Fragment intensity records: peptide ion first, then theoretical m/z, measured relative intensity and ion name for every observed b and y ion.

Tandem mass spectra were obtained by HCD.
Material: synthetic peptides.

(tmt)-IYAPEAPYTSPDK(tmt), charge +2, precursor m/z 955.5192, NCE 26
- (343.254, 43) b1
- (376.276, 55) y1
- (506.318, 40) b2
- (518.779, 2) y7^2
- (554.298, 1) y8^2
- (577.355, 100) b3
- (588.355, 31) y3
- (667.346, 7) y10^2
- (674.407, 2) b4
- (675.387, 16) y4
- (702.864, 3) y11^2
- (776.435, 10) y5
- (784.396, 2) y12^2
- (803.450, 20) b5
- (874.487, 38) b6
- (939.498, 2) y6
- (1036.551, 43) y7
- (1107.588, 14) y8
- (1134.603, 4) b8
- (1235.651, 5) b9
- (1236.631, 5) y9
- (1322.683, 6) b10
- (1333.684, 50) y10
- (1404.721, 11) y11
- (1534.763, 13) b12
- (1567.784, 13) y12

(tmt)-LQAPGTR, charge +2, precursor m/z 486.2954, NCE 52
- (175.119, 85) y1
- (333.188, 4) y3
- (343.254, 73) b1
- (430.241, 25) y4
- (471.313, 100) b2
- (501.278, 9) y5
- (542.350, 32) b3
- (629.337, 6) y6
- (639.403, 4) b4
- (696.424, 5) b5

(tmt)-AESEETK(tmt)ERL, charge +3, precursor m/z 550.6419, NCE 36
- (288.203, 32) y2
- (301.207, 22) b1
- (430.250, 44) b2
- (438.279, 52) y5^2
- (502.801, 37) y6^2
- (517.282, 37) b3
- (610.838, 39) y8^2
- (617.340, 58) b7^2
- (646.325, 83) b4
- (675.359, 22) y9^2
- (681.861, 100) b8^2
- (775.367, 56) b5
- (876.415, 18) b6